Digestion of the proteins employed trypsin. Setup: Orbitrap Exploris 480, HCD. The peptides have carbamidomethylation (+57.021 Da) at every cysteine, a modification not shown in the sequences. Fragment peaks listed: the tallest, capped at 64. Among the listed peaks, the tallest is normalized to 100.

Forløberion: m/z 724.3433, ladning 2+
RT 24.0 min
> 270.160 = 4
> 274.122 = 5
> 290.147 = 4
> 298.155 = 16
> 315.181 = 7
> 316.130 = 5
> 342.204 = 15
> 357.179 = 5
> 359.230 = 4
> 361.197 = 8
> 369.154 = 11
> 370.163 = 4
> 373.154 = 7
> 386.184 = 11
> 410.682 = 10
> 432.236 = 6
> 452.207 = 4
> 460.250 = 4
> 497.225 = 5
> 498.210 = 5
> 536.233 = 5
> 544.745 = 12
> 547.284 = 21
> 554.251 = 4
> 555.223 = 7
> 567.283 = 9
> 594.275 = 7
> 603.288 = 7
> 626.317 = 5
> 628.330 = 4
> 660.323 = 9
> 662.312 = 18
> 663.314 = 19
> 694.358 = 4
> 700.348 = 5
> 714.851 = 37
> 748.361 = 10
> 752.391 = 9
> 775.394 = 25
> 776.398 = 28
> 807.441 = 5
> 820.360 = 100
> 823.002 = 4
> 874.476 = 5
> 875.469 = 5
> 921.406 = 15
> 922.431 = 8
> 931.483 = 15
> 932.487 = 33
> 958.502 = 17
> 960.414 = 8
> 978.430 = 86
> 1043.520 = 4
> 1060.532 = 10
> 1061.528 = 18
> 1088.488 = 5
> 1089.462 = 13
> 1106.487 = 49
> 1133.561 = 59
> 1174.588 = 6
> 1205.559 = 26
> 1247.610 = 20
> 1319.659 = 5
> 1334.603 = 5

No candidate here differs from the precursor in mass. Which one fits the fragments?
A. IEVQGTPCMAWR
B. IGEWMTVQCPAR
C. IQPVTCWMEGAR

Choice A (IEVQGTPCMAWR). b and y ions that find a matching peak: 12 for A, 1 for B and 1 for C.

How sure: secure, 99%
Fragment annotation: 820.360 = y6, 978.430 = y8, 1106.487 = y9, 1205.559 = y10, 342.204 = b3, 921.406 = y7, 1089.462 = y9-NH3, 544.745 = y9-H2O++, 410.682 = y6++, 960.414 = y8-H2O, 361.197 = y2, 594.275 = y10-H2O++, 603.288 = y10++, 432.236 = y3, 357.179 = internal-EVQ, 1088.488 = y9-H2O, 1334.603 = y11, 628.330 = b6, 452.207 = y7-H2O++